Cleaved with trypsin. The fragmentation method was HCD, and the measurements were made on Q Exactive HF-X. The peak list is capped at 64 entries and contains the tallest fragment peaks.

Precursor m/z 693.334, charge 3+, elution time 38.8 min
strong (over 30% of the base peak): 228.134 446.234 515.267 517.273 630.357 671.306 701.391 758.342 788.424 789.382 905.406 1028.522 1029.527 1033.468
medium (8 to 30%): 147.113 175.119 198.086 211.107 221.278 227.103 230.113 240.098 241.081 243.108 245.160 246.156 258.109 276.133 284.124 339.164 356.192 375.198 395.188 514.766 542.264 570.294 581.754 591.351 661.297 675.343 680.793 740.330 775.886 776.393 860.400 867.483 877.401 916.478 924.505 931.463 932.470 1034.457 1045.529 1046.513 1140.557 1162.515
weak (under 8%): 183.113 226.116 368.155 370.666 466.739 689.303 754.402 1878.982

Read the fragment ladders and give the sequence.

The neutral mass is 2076.980 Da for the 3+ precursor at m/z 693.334.

Take water plus a proton (19.018) as the start and read the y series from the C-terminus:
y1 175.119: +156.101 = R
y2 246.156: +71.037 = A
y3 375.198: +129.042 = E
y4 446.234: +71.036 = A
y5 517.273: +71.039 = A
y6 630.357: +113.084 = L/I
y7 701.391: +71.034 = A
y8 788.424: +87.033 = S
y9 916.478: +128.054 = Q
y10 1045.529: +129.051 = E
What is left from the last y ion to MH+: 1032.46 = an open gap

b ions in order from the N-terminus, measured from a proton (1.007):
b 542.264: +541.257 = an open gap
b 671.306: +129.042 = E
b 758.342: +87.036 = S
b 905.406: +147.064 = F
b 1033.468: +128.062 = Q
b 1162.515: +129.047 = E

Combined: [gap 541.257]ESFQEQSALAAEAR. These steps give only the mass of each gap. L = Leu or Ile.

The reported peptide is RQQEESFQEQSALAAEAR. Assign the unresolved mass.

541.257: RQQE, 541.261 by calculation
Peptide mass: 2076.982 Da (calculated).

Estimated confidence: 0.99
Peaks accounted for: {"517.273": "y5", "788.424": "y8", "630.357": "y6", "758.342": "b6", "701.391": "y7", "905.406": "b7", "1033.468": "b8", "446.234": "y4", "671.306": "b5", "246.156": "y2", "916.478": "y9", "740.330": "b6-H2O", "175.119": "y1", "258.109": "internal QE", "1162.515": "b9", "1045.529": "y10", "240.098": "internal QE-H2O", "276.133": "internal FQ", "581.754": "b9²⁺", "230.113": "internal QE-CO", "542.264": "b4", "680.793": "b11-NH3²⁺", "375.198": "y3", "689.303": "b11²⁺", "370.666": "b6-H2O²⁺"}